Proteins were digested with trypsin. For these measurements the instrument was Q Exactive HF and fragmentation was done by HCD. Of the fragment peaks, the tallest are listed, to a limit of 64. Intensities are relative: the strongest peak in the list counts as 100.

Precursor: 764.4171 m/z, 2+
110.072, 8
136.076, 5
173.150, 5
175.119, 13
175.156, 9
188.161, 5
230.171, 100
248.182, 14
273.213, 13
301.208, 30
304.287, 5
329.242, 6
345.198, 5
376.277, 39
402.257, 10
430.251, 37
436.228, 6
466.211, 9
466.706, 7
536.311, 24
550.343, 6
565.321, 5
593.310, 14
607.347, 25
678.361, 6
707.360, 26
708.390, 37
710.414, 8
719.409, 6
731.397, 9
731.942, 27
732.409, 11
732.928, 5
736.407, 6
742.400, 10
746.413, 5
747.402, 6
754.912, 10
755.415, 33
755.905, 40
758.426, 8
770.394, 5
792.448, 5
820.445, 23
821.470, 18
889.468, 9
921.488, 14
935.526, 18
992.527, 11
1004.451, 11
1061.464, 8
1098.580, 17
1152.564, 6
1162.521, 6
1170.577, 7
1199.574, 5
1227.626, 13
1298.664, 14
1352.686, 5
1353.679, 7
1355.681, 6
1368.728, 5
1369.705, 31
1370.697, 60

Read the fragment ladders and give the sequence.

In neutral form, the 2+ precursor at m/z 764.4171 has a mass of 1526.820 Da.

Stepping through the y ions from the C-terminus, beginning from water plus a proton (19.018):
y1 376.277: +357.259 = K(+229.16)
y2 536.311: +160.034 = C(+57.02)
y3 607.347: +71.036 = A
y4 708.390: +101.043 = T
y5 821.470: +113.080 = L/I
y6 935.526: +114.056 = N
y7 1098.580: +163.054 = Y
y8 1227.626: +129.046 = E
The whole peptide (MH+) lies 300.20 above the last y ion, matching A with the terminal +229.16

b ladder as read from the N-terminus, with a proton (1.007) as the base:
b1 301.208: +300.201 = A with the terminal +229.16
b2 430.251: +129.043 = E
b3 593.310: +163.059 = Y
b4 707.360: +114.050 = N
b5 820.445: +113.085 = L/I
b6 921.488: +101.043 = T
b7 992.527: +71.039 = A
b8 1152.564: +160.037 = C(+57.02)
How far from the last b ion to MH+ minus water? 357.25 = K(+229.16)

Spectrum assigned to [TMT6plex]-AEYNLTAC[Carbamidomethyl]K[TMT6plex] (calc. 1526.817 Da). Note that the steps do not separate L from I.

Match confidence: high, 99%
Fragment ions: 136.076 = imm(Y), 230.171 = tag ion, 273.213 = a1, 301.208 = b1, 376.277 = y1, 402.257 = a2, 430.251 = b2, 536.311 = y2, 565.321 = a3, 593.310 = b3, 607.347 = y3, 707.360 = b4, 708.390 = y4, 755.415 = precursor-H2O++, 755.905 = precursor-NH3++, 792.448 = a5, 820.445 = b5, 821.470 = y5, 921.488 = b6, 935.526 = y6, 992.527 = b7, 1098.580 = y7, 1152.564 = b8, 1227.626 = y8